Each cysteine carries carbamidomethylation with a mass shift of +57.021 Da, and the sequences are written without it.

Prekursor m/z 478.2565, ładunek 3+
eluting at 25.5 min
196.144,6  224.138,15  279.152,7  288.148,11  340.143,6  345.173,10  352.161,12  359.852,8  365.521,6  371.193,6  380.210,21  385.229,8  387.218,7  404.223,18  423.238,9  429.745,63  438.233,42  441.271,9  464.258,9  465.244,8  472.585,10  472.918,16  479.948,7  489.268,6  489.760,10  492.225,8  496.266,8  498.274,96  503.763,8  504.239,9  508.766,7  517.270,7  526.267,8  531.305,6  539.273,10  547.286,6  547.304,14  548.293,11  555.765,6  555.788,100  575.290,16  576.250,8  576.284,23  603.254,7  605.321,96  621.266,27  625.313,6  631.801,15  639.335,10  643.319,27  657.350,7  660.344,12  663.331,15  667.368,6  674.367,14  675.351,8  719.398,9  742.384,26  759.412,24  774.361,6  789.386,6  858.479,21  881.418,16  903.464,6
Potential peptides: not identified
Observed mass: 1431.748 Da

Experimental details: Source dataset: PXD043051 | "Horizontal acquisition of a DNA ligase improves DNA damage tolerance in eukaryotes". Species sampled: Adineta vaga. Recorded for this sample: material: whole animal soluble protein extract. The enzyme used for digestion was trypsin. Analysis was carried out on timsTOF Pro.